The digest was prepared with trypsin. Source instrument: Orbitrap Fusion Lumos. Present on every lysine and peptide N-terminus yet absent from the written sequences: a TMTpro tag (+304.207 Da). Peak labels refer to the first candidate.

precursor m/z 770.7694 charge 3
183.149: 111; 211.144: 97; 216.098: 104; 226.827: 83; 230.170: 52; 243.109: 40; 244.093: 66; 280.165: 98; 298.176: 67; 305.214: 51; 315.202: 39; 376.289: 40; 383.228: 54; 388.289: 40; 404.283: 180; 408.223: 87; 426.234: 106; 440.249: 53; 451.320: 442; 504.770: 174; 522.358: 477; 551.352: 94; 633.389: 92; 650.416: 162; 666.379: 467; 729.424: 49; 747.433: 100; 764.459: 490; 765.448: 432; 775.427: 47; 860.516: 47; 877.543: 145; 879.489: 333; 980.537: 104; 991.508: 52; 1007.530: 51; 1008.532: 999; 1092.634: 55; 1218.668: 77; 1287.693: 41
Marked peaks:
b6	1008.532
y4	764.459
y2	522.358
b3	666.379
y1	451.320
b4	765.448
b5	879.489
b1	404.283
y3	650.416
y5	877.543
internal PL-CO	183.149
internal PLSQ	426.234
internal SQ	216.098
a6	980.537
b4-H2O	747.433
internal PLS-H2O	280.165
internal PL	211.144
b2	551.352
y3-NH3	633.389
b8	1218.668
internal PLS	298.176
internal NE	244.093
y7	1092.634
b6-NH3	991.508
cleaved tag	305.214
y5-NH3	860.516
b9-H2O	1287.693
internal NQ	243.109
a1	376.289
Candidates:
#1 VFDVNEPLSQINQAK [99%]
Molecular formula: C91[13C]14H170N22[15N]4O31
Error: -0.5 ppm
Intensity explained: 88%
Bonds covered: 12 of 14
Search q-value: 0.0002
Neutral mass: 2309.286 Da
Residues whose order the peaks leave open: P7-L8, S9-Q10